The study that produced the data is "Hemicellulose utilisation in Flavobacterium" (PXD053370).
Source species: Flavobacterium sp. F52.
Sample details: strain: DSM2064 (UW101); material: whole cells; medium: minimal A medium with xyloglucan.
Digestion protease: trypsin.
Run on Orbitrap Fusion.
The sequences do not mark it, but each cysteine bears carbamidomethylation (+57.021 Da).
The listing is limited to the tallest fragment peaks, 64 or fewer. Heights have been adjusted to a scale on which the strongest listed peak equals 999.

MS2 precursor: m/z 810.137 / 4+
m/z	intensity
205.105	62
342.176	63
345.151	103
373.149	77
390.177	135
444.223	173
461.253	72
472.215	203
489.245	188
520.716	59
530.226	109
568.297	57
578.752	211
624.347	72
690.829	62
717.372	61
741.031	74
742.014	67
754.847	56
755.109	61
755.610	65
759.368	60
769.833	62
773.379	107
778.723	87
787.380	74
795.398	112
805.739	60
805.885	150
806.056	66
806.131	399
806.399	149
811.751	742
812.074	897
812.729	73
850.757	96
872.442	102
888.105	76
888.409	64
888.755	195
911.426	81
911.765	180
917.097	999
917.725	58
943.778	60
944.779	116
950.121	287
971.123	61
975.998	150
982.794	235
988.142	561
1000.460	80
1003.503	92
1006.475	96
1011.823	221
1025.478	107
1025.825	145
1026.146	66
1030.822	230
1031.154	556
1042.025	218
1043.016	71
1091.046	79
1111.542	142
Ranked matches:
#1 FGANVSDNDHVMTFLPLHNKEPYETAYK (confidence 99%)
Modified residues: none
Calculated mass: 3236.5237 Da
Explained intensity: 49%
Backbone bonds with an ion: 14 of 27
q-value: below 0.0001
Observed mass: 3236.519 Da
Residues the ladder does not order: D7-D9, T13-F14, P16-K20, E21-Y27
Peak assignments: internal GANV 342.176, b4-NH3 373.149, b4 390.177, a5 461.253, b5-NH3 472.215, b5 489.245, y14^3+ 568.297, b11^2+ 578.752, y19^3+ 773.379, y13^2+ 795.398, precursor-NH3^4+ 805.885, precursor-NH3^4+ 13C 806.131, y22^3+ 888.105, y23^3+ 917.097, y24^3+ 950.121, y16^2+ 975.998, y25^3+ 988.142, y8 1000.460, y26^3+ 1011.823, y27^3+ 1030.822, b27^3+ 1031.154, y18^2+ 1091.046, y9-NH3 1111.542